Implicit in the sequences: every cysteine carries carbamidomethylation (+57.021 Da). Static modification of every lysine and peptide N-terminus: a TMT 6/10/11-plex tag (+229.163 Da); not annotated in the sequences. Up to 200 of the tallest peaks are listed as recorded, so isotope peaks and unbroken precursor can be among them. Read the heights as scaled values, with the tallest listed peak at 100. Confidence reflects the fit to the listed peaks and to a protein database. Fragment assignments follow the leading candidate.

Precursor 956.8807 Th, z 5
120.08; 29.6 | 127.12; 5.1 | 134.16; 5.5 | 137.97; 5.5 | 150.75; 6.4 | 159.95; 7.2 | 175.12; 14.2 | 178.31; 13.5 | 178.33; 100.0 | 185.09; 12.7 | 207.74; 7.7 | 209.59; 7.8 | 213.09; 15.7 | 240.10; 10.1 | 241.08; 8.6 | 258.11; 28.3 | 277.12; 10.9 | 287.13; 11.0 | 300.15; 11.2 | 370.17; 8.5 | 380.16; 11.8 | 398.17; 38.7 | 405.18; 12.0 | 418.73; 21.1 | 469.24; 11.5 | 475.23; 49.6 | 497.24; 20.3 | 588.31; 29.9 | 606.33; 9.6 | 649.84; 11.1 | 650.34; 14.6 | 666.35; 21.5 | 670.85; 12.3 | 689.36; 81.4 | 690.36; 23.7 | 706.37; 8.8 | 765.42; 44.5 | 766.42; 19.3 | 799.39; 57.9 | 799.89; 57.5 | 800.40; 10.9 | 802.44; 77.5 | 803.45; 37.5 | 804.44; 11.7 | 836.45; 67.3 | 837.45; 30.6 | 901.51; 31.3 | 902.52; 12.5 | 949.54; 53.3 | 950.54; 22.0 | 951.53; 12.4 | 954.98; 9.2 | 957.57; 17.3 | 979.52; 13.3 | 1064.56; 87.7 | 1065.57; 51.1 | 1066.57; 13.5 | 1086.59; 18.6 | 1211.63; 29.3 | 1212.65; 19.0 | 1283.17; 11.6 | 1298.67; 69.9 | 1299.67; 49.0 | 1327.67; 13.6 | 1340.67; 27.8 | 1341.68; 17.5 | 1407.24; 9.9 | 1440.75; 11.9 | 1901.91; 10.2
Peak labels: y1 at 175.12 | y4 at 475.23 | y5 at 588.31 | y6 at 689.36 | y7 at 802.44 | y8 at 901.51 | y10 at 1086.59 | y12 at 1298.67 | y12^2+ at 649.84 | y13^2+ at 706.37 | y25^2+ at 1440.75 | b3 at 666.35 | b4 at 765.42 | b5 at 836.45 | b6 at 949.54 | b7 at 1064.56 | b8 at 1211.63 | b9 at 1340.67 | y2-NH3 at 287.13 | int(PD-CO) at 185.09 | int(PD) at 213.09 | int(EQ-H2O) at 240.10 | int(EQ) at 258.11 | int(FE) at 277.12 | int(ALD) at 300.15 | int(PDGQ) at 398.17 | int(FEQ) at 405.18 | int(PDGQV) at 497.24 | immonium F at 120.08 | reporter at 127.12 | y12^2+ isotope at 650.34 | y6 isotope at 690.36 | b4 isotope at 766.42 | y7 isotope at 803.45 | b5 isotope at 837.45 | y8 isotope at 902.52 | b6 isotope at 950.54 | b6 2nd isotope at 951.53 | b7 isotope at 1065.57 | b7 2nd isotope at 1066.57 | y12 isotope at 1299.67 | b9 isotope at 1341.68
Sequences that fit:
1) LCYVALDFEQEMATAASSSSLEKSYELPDGQVITIGNER [probable]
PTMs: only the fixed ones; Elemental formula: C202[13C]8H333N49[15N]2O71S2; Precursor mass error: +0.1 ppm; Share of listed intensity explained: 72%; Bond coverage: 17 of 38; Neutral mass: 4779.367 Da; Stretches of unproven order: L1-Y3, Q10-T14, A15-E26, P28-D29, G30-Q31, G36-E38

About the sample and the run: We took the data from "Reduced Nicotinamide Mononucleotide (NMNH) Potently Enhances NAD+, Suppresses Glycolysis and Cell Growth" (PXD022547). The biological source of the sample is Homo sapiens. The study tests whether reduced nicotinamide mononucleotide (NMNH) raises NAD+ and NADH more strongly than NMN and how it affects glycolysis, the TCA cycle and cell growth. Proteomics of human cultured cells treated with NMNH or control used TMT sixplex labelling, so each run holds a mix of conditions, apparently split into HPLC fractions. Sample details: material: cultured cells. For digestion, trypsin was used. Note that the data were acquired on Orbitrap Fusion Lumos with HCD fragmentation.